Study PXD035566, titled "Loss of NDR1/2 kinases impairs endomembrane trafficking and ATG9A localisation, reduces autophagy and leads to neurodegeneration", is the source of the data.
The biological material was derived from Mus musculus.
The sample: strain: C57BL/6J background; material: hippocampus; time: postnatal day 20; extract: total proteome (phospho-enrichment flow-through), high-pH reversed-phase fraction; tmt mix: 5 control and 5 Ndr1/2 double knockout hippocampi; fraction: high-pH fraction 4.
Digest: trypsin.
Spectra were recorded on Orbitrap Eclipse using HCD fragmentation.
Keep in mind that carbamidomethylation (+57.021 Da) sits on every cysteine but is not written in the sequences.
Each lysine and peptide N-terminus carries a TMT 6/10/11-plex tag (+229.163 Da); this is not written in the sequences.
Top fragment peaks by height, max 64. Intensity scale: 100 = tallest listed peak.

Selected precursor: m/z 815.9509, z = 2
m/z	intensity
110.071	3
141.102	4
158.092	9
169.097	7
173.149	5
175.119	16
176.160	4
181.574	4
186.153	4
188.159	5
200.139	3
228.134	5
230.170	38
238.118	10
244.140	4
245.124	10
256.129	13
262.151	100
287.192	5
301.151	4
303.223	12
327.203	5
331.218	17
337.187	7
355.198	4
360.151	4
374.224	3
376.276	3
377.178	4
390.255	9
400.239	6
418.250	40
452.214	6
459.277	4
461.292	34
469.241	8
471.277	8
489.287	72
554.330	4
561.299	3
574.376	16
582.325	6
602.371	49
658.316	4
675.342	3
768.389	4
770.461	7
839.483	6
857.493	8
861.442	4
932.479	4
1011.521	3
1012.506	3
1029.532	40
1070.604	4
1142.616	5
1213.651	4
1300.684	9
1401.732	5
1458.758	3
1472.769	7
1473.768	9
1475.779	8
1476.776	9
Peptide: TSAIPASVNLADSR (confidence 99%)
Modified residues: only the fixed ones
Formula: C66[13C]4H120N19[15N]O24
Share of listed intensity explained: 86%
Cleavages seen: 12 of 13
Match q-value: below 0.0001
Protein match: Serine/arginine repetitive matrix protein 2 (Srrm2, Q8BTI8)
Protein positions: 2199-2212
Species: Mus musculus
Neutral mass: 1629.887 Da
Order not fixed by the main ion series: L10-A11
Matched peaks:
mz,ion
141.102,int(PA-CO)
158.092,y1-NH3
169.097,int(PA)
175.119,y1
200.139,int(NL-CO)
228.134,int(NL)
230.170,whole tag
238.118,int(PAS-H2O)
244.140,y2-H2O
245.124,y2-NH3
256.129,int(PAS)
262.151,y2
301.151,int(SVN)
303.223,a1
327.203,int(VNL)
331.218,b1
355.198,int(PASV)
360.151,y3-NH3
377.178,y3
390.255,a2
400.239,b2-H2O
418.250,b2
461.292,a3
469.241,int(PASVN)
471.277,b3-H2O
489.287,b3
561.299,y5
574.376,a4
582.325,int(PASVNL)
602.371,b4
658.316,y6-NH3
675.342,y6
770.461,b6
839.483,b7-H2O
857.493,b7
861.442,y8
932.479,y9
1011.521,y10-H2O
1012.506,y10-NH3
1029.532,y10
1070.604,b9
1142.616,y11
1213.651,y12
1300.684,y13